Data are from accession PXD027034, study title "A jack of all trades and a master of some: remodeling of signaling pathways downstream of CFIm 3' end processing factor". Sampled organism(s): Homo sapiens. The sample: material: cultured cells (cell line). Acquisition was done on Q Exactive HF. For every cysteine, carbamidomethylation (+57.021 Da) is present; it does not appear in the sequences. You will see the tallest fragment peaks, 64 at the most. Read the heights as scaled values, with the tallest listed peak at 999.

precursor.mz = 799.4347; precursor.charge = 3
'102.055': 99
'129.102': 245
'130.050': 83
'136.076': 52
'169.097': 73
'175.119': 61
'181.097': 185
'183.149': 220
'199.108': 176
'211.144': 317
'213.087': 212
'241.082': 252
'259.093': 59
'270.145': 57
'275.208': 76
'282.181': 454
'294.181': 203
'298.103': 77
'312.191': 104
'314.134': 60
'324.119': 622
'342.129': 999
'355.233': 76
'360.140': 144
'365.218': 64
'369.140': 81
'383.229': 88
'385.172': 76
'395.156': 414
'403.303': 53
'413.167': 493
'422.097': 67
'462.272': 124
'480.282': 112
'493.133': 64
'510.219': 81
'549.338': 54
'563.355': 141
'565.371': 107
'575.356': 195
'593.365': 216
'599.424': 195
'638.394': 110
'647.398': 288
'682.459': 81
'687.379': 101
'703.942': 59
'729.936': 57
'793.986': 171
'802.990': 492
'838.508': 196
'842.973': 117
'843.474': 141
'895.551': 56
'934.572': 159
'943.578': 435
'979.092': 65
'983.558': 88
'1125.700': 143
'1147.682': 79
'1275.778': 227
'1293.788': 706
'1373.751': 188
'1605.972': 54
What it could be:
1) [Acetyl]-S[Phospho]ETAPLAPTIPAPAEKTPVKKK (prob. 0.50)
2) [Acetyl]-SET[Phospho]APLAPTIPAPAEKTPVKKK (prob. 0.45)
3) [Acetyl]-SETAPLAPT[Phospho]IPAPAEKTPVKKK (prob. 0.05)
Localization is not certain.
Organism: Homo sapiens
Precursor neutral mass: 2395.282 Da
Marked peaks under the best match:
y2 +KK	275.208
y3 +K	403.303
y5 +PV	599.424
y10	1125.700
y10++	563.355
y12 +PA	1293.788
y12++	647.398
y13++ +I	703.942
y15++ +PT	802.990
y16++ +A	838.508
y18++ +PL	943.578
y19++ +A	979.092
y1-H2O	129.102
y6-H2O	682.459
y12-H2O	1275.778
y12-H2O++	638.394
y15-H2O++	793.986
y18-H2O++	934.572
b2-H3PO4	241.082
b3-H3PO4	342.129
b3-H2O	422.097
b4-H3PO4	413.167
b4-H2O	493.133
b5-H3PO4	510.219
int. AP	169.097
int. PT-H2O	181.097
int. PL-CO	183.149
int. PT	199.108
int. PL	211.144
int. TAP	270.145
int. APL	282.181
int. PTI-H2O	294.181
int. PTI	312.191
int. TAPL	383.229
int. PLAPT	480.282
int. PLAPTI	593.365
imm. E	102.055